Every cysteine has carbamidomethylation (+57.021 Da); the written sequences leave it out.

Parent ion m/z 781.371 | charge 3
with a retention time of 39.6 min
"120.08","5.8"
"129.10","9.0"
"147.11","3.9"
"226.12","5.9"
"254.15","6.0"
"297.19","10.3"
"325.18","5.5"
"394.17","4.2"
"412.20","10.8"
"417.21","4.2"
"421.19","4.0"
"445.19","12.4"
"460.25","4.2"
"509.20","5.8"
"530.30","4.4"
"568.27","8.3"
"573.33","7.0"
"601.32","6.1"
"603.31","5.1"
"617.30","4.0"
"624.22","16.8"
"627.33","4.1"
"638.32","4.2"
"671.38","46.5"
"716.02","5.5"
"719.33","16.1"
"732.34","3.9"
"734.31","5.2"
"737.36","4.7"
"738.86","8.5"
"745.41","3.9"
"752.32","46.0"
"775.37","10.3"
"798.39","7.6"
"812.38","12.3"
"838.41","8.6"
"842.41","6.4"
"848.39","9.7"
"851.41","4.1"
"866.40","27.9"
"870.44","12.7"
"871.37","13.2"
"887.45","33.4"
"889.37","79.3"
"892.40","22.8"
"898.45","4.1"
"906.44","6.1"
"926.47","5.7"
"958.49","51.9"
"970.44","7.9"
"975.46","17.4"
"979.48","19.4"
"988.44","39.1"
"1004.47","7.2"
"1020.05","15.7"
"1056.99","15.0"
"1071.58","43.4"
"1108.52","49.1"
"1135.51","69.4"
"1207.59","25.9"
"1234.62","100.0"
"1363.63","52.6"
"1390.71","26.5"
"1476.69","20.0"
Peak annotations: y1 +K at 147.11, y3 +CS at 394.17, y4 +D at 509.20, y5 +D at 624.22, y6 +K at 752.32, y7 +H at 889.37, y7++ at 445.19, y8 +V at 988.44, y9 +F at 1135.51, y11 +EV at 1363.63, y12 +I at 1476.69, y12++ at 738.86, y13++ +F at 812.38, y14++ +C at 892.40, y17++ +DTL at 1056.99, b6 at 719.33, b7 +F at 866.40, b8 +I at 979.48, b9 +E at 1108.52, b10 +V at 1207.59, y1-H2O at 129.10, y6-H2O at 734.31, y7-H2O at 871.37, y8-H2O at 970.44, b7-H2O at 848.39, p-H2O+++ at 775.37, internal LCF at 421.19, immonium F at 120.08
Proposed peptide: KTDTLCFIEVFVHKDDCSK
Confidence: high, 99%
Competing matches: -
Modifications: only the fixed ones | Formula: C102H160N26O33S2 | Monoisotopic mass: 2341.1083 Da | Explained intensity: 55% | Backbone bonds with an ion: 14 of 18 | Source protein: pyruvate decarboxylase (PPAR00522_LOCUS19080, A0A7S0VED7) | Protein positions: 532-550 | Precursor neutral mass: 2341.091 Da | Residues whose order the peaks leave open: K1-T2, D3-L5, C17-S18

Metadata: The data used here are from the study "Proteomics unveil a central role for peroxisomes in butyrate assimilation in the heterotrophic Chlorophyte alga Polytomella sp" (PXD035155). Source organism: Polytomella sp. SAG 198.80. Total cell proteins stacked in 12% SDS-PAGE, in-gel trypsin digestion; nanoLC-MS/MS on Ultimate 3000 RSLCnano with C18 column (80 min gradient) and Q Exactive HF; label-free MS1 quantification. Enzyme used for proteolysis: trypsin. What were the spectra measured on? Q Exactive HF.